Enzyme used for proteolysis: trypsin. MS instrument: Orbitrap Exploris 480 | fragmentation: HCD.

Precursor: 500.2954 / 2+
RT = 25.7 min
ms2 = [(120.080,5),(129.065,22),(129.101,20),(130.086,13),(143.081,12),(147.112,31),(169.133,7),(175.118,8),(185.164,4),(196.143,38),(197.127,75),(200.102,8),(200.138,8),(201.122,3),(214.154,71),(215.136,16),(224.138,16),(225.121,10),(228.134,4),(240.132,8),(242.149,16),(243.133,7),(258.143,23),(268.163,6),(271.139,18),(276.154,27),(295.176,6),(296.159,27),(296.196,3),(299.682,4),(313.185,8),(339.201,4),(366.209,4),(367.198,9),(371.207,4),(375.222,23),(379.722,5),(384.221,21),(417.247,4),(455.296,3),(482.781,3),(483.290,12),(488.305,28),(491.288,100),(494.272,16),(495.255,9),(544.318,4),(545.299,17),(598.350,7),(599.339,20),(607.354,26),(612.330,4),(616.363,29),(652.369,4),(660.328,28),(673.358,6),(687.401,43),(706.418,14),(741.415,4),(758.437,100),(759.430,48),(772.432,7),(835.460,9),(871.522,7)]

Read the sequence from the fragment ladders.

The precursor m/z of 500.2954 at charge 2+ translates to a neutral mass of 998.576 Da.

y ions, from the C-terminus, starting at water plus a proton (19.018):
y1 147.112: +128.094 = K
y2 276.154: +129.042 = E
y3 375.222: +99.068 = V
y4 488.305: +113.083 = L/I
y5 616.363: +128.058 = Q
y6 687.401: +71.038 = A
y7 758.437: +71.036 = A
y8 871.522: +113.085 = L/I
Mass difference, last y ion to MH+: 128.06 = Q

b ladder as read from the N-terminus, with a proton (1.007) as the base:
b2 242.149: +241.142 = a mass that would fit L/I + Q
b3 313.185: +71.036 = A
b4 384.221: +71.036 = A

Matched peptide: QIAAQLVEK. Calculated mass: 998.576 Da. These steps cannot tell L from I.

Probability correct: 0.99
Assigned peaks: 129.101 y1-H2O, 130.086 y1-NH3, 143.081 internal-AA, 147.112 y1, 200.102 internal-AQ, 214.154 a2, 224.138 b2-H2O, 225.121 b2-NH3, 242.149 b2, 258.143 y2-H2O, 271.139 internal-AAQ, 276.154 y2, 295.176 b3-H2O, 296.159 b3-NH3, 299.682 y5-H2O^2, 313.185 b3, 366.209 b4-H2O, 367.198 b4-NH3, 371.207 y7-NH3^2, 375.222 y3, 379.722 y7^2, 384.221 b4, 488.305 y4, 491.288 prec-H2O^2, 494.272 b5-H2O, 495.255 b5-NH3, 598.350 y5-H2O, 599.339 y5-NH3, 607.354 b6-H2O, 616.363 y5, 687.401 y6, 706.418 b7-H2O, 741.415 y7-NH3, 758.437 y7, 835.460 b8-H2O, 871.522 y8